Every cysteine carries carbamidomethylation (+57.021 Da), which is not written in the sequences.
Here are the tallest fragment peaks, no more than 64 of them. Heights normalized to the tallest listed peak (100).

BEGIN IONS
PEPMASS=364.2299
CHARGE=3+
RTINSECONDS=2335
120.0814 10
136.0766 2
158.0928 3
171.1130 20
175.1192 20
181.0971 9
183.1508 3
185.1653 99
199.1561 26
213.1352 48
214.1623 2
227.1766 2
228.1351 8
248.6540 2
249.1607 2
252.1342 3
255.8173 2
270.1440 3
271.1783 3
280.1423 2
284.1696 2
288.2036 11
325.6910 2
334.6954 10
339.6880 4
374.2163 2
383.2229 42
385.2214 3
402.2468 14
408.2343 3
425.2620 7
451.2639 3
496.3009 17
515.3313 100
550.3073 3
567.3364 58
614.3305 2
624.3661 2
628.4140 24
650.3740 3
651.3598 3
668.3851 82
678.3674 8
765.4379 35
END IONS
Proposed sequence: VLIPTAAHIR
Reliability: very strong
Molecular formula: C50H87N15O12
Mass error: +1.8 ppm
Intensity explained: 68%
Organism: Brucella abortus
Fragment annotation: y1 +R 175.1192, y2 +I 288.2036, y3 +H 425.2620, y3++ 213.1352, y4 +A 496.3009, y4++ 248.6540, y5 +A 567.3364, y5++ 284.1696, y6 +T 668.3851, y6++ 334.6954, y7 +P 765.4379, y7++ 383.2229, y7+++ 255.8173, b8++ 402.2468, y1-NH3 158.0928, y2-NH3 271.1783, y3-NH3 408.2343, y5-NH3 550.3073, y6-H2O 650.3740, y6-NH3 651.3598, y6-H2O++ 325.6910, y7-H2O++ 374.2163, a2 185.1653, internal LI 227.1766, internal PTA-H2O 252.1342, internal PTA 270.1440, internal AAH 280.1423

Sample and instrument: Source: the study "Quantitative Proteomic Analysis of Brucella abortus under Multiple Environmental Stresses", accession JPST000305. The sample material stems from Brucella abortus. The sample: strain: 104-M; material: cells. Digestion: trypsin. Data acquired on Q Exactive.